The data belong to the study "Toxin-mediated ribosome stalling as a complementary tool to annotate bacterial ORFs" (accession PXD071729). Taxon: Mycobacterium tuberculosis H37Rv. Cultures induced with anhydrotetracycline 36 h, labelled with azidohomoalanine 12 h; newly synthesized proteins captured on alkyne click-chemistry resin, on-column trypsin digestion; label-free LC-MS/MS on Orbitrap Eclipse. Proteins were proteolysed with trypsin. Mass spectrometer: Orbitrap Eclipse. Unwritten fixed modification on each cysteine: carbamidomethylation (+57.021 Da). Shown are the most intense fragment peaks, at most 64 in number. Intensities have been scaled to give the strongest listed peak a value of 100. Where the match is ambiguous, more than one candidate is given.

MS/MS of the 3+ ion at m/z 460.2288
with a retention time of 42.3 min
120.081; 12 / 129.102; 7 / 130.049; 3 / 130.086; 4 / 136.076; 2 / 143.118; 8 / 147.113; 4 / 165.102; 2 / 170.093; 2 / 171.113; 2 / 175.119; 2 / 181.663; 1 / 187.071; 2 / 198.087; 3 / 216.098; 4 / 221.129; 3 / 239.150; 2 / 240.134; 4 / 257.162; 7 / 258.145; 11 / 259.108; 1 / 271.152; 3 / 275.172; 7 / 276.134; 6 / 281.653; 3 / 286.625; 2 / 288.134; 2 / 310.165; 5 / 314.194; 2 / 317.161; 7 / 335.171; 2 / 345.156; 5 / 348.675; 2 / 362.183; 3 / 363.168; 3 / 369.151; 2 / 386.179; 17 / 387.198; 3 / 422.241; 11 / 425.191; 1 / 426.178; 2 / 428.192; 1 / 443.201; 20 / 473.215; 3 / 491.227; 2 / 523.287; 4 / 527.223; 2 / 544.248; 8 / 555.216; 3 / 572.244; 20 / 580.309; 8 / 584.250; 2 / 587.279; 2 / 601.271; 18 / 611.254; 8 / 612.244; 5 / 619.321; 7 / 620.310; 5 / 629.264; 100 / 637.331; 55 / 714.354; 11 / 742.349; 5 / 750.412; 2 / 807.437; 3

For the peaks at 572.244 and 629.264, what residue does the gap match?
Measured gap 57.020 versus residue mass 57.021: a match to glycine (G).

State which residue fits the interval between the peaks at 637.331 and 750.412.
Peak-to-peak difference 113.081; matches leucine or isoleucine (L/I), residue mass 113.084.

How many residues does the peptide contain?
Number of residues: 13.

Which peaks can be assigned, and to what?
Imm-F = 120.081 | y1-H2O = 129.102 | y1-NH3 = 130.086 | int GL-CO = 143.118 | y1 = 147.113 | int GL = 171.113 | int GE = 187.071 | int GGT-H2O = 198.087 | int GGT = 216.098 | y2-H2O = 257.162 | y2-NH3 = 258.145 | b2 = 271.152 | y2 = 275.172 | int FQ = 276.134 | y5-H2O^2+ = 281.653 | b5^2+ = 286.625 | y6-H2O^2+ = 310.165 | b7-NH3^2+ = 363.168 | b3-NH3 = 369.151 | b3 = 386.179 | y3 = 422.241 | b4-H2O = 425.191 | b4-NH3 = 426.178 | b4 = 443.201 | y4 = 523.287 | b11-NH3^2+ = 544.248 | b5-NH3 = 555.216 | b5 = 572.244 | y5 = 580.309 | a6 = 601.271 | b6-H2O = 611.254 | b6-NH3 = 612.244 | y6-H2O = 619.321 | y6-NH3 = 620.310 | b6 = 629.264 | y6 = 637.331 | a7 = 714.354 | b7 = 742.349 | y7 = 750.412 | y8 = 807.437

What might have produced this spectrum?
RNDGEGLGGTFQK
Assignment confidence: secure

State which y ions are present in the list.
y1, y2, y3, y4, y5, y6, y7 and y8.